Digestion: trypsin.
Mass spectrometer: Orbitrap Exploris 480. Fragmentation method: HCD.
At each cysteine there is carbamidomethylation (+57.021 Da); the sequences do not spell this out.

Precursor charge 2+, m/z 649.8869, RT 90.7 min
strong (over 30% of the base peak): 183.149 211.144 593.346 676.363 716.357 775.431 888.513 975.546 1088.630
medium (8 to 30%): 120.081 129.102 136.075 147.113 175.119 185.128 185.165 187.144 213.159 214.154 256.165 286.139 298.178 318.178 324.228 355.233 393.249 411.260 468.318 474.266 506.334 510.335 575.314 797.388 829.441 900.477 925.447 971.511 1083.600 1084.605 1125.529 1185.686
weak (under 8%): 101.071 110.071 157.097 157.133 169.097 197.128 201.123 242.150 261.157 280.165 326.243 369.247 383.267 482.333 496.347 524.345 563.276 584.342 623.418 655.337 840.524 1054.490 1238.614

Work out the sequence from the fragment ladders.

With m/z 649.8869 and charge 2+, the precursor has a neutral mass of 1297.759 Da.

Reading from the C-terminal end, the y series starts at water plus a proton (19.018):
y1 147.113: +128.095 = K
y2 261.157: +114.044 = N
y3 318.178: +57.021 = G
y? 474.266: +156.088 = maybe R, or G + V; order not shown
y? 575.314: +101.048 = T
y? 676.363: +101.049 = T
y? 775.431: +99.068 = V
y? 888.513: +113.082 = L/I
y? 975.546: +87.033 = S
y? 1088.630: +113.084 = L/I
y? 1185.686: +97.056 = P
Last y ion to whole peptide (MH+): 113.08 = L/I

b ladder as read from the N-terminus, with a proton (1.007) as the base:
b2 211.144: +210.137 = maybe L/I + P; order not shown
b3 324.228: +113.084 = L/I
b4 411.260: +87.032 = S
b5 524.345: +113.085 = L/I
b6 623.418: +99.073 = V

What the steps support is LPLSLVTT[156.088 Da]GNK; they leave the rest open. L is written for L/I.

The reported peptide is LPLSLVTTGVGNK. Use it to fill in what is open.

- GV: calculated 156.090, observed 156.088
The whole peptide comes to 1297.761 Da, against 1297.759 measured.

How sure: high, 99%
Fragment ions: 147.113 -> y1; 261.157 -> y2; 318.178 -> y3; 474.266 -> y5; 575.314 -> y6; 676.363 -> y7; 775.431 -> y8; 888.513 -> y9; 975.546 -> y10; 1088.630 -> y11; 1185.686 -> y12; 593.346 -> y12++; 211.144 -> b2; 324.228 -> b3; 411.260 -> b4; 524.345 -> b5; 623.418 -> b6; 129.102 -> y1-H2O; 584.342 -> y12-H2O++; 393.249 -> b4-H2O; 506.334 -> b5-H2O; 183.149 -> a2; 383.267 -> a4; 496.347 -> a5; 157.097 -> int GV; 185.165 -> int LV-CO; 201.123 -> int LS; 213.159 -> int LV; 280.165 -> int PLS-H2O; 298.178 -> int PLS
Likely co-fragmented peptide: QLLGDLALAEQGHEDIAR (3+), giving 175.119 -> y1; 242.150 -> b2; 355.233 -> b3; 797.388 -> y7; 925.447 -> y8; 1054.490 -> y9; 1125.529 -> y10; 1238.614 -> y11